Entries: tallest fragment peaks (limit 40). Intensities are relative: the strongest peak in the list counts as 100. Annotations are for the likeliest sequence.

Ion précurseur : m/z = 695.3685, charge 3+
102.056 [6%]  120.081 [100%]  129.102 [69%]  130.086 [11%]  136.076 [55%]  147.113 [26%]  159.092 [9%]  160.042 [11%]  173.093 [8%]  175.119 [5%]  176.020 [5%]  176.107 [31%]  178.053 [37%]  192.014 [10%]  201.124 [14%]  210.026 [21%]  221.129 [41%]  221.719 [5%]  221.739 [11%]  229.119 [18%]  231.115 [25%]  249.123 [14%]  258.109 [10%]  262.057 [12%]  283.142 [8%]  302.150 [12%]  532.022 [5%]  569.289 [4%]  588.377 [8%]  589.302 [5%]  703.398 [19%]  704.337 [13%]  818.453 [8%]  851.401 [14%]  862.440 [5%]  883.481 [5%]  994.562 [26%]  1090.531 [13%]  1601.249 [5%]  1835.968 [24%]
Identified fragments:
mz,ion
147.113,y1
588.377,y5
703.398,y6
994.562,y8
818.453,y14++
1835.968,y16
249.123,b2
862.440,b8
1090.531,b10
129.102,y1-H2O
130.086,y1-NH3
231.115,b2-H2O
302.150,b3-H2O
221.129,a2
173.093,int(TA)
201.124,int(ID-CO)
229.119,int(ID)
258.109,int(AEG)
102.056,imm(E)
120.081,imm(F)
136.076,imm(Y)
Interpretation: FTAEGVKEIDYKDLNTLK (prob. 0.90)
PTMs: none
Molecular formula: C94H150N22O31
Precursor mass error: -0.0 ppm
Intensity explained: 70%
Bonds covered: 7 of 17
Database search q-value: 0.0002
Observed mass: 2083.084 Da

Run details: Digestion was done with trypsin. Mass spectrometer used: Orbitrap Fusion. Peaks come from MaxQuant's processed lists, in which most multiply charged fragments are given as 1+.